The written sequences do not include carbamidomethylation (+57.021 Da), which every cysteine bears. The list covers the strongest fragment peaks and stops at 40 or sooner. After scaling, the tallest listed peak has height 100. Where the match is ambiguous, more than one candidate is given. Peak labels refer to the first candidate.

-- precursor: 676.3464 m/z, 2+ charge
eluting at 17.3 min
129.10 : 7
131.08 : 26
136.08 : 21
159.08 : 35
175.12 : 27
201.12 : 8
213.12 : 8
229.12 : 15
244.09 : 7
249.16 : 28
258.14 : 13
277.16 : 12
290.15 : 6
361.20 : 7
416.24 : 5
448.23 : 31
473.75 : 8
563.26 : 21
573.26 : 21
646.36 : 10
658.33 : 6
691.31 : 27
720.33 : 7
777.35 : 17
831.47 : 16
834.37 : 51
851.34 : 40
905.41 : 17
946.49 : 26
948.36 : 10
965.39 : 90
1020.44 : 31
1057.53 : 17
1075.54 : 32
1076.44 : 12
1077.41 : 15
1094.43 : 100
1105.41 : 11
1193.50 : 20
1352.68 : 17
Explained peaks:
  175.12 y1 +R
  646.36 y5
  831.47 y7 +GK
  416.24 y7^2
  946.49 y8 +N[Deamidated]
  473.75 y8^2
  1075.54 y9 +E
  277.16 b2 +YL
  1057.53 y9-H2O
  249.16 a2
  136.08 immonium Y
Putative peptide: YLEN[Deamidated]GKETLQR
Conf.: 99%
PTMs: deamidation on N4 | Error: +0.2 ppm | Intensity explained: 23% | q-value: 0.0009 | Precursor neutral mass: 1350.678 Da | Stretches of unproven order: Y1-L2, G5-K6, E7-Q10

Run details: organism=Homo sapiens. Conditions of this sample: material: laser-microdissected glomeruli (FFPE kidney biopsy). Proteolytic enzyme: trypsin.